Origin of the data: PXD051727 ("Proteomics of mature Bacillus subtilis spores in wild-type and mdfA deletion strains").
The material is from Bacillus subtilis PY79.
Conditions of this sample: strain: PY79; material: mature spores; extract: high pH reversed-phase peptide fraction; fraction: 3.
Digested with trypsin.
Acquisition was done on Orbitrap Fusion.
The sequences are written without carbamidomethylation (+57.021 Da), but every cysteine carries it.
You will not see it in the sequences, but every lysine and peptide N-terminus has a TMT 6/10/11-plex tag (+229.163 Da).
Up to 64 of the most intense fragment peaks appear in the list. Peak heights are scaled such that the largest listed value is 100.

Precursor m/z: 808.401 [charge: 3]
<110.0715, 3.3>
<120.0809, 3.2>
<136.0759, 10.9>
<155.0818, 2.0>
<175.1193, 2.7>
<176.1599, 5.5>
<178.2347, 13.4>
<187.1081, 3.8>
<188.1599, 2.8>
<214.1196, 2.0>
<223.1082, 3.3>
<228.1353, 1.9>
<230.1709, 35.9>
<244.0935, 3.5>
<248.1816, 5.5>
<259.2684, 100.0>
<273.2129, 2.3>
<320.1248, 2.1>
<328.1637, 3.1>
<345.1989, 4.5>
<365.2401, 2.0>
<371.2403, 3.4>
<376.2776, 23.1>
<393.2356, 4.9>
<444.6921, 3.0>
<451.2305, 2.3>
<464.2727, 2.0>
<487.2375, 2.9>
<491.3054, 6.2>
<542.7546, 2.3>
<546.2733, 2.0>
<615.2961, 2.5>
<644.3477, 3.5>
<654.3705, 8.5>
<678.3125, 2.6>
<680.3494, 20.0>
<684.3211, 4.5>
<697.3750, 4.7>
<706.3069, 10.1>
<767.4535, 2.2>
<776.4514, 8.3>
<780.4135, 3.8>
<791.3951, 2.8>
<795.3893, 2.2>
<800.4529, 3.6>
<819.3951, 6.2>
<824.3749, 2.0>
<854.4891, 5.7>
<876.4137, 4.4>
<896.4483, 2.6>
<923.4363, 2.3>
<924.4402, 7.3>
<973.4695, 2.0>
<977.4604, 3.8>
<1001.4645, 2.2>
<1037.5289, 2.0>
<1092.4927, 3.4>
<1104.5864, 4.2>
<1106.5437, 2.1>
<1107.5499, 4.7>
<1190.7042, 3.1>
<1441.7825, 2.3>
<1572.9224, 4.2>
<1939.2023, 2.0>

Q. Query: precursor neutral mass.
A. Evaluating 3 × (m/z − 1.00728) gives 2422.181 Da.

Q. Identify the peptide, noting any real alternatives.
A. N(+0.98)GGSCLGTDQVSYSLYDK - 0.99

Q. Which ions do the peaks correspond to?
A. 136.0759: immonium Y | 230.1709: cleaved tag | 345.1989: b1 | 376.2776: y1 | 491.3054: y2 | 546.2733: b4 | 654.3705: y3 | 678.3125: a5 | 706.3069: b5 | 767.4535: y4 | 791.3951: a6 | 819.3951: b6 | 854.4891: y5 | 876.4137: b7 | 977.4604: b8 | 1092.4927: b9 | 1104.5864: y7

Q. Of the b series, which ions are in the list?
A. b1, b4, b5, b6, b7, b8 and b9.

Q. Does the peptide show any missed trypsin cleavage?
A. Missed sites: 0.